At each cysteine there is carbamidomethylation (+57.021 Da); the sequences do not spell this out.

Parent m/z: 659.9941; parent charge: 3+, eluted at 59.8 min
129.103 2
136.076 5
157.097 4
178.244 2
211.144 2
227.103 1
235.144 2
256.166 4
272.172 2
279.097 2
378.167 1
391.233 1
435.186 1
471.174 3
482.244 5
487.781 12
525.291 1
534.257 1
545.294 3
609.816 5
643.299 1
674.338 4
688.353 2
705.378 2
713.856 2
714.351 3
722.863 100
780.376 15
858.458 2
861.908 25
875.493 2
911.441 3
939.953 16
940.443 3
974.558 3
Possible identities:
1. VGVYDPEEDVGIYGGRPR | 99%
Precursor mass error: +0.6 ppm | Intensity explained: 93% | Backbone bonds with an ion: 12 of 17 | Observed mass: 1976.960 Da
Explained peaks:
- a2, 129.103
- imm. Y, 136.076
- b2, 157.097
- internal-PE, 227.103
- b3, 256.166
- y2, 272.172
- internal-YD, 279.097
- internal-VYD, 378.167
- internal-GVYD, 435.186
- internal-DPEE, 471.174
- y9^2, 487.781
- y5-NH3, 525.291
- b5, 534.257
- y10^2, 545.294
- y11^2, 609.816
- y12^2, 674.338
- y6-NH3, 688.353
- y6, 705.378
- y13-H2O^2, 713.856
- y13-NH3^2, 714.351
- y13^2, 722.863
- y14^2, 780.376
- y8-NH3, 858.458
- y15^2, 861.908
- y8, 875.493
- y16^2, 911.441
- y17^2, 939.953
- y9, 974.558

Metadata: The sample was sourced from Moorella thermoacetica ATCC 39073. Sample conditions: strain: ATCC 39073. Protease for the digest: trypsin. Measured on Orbitrap Fusion Lumos (HCD).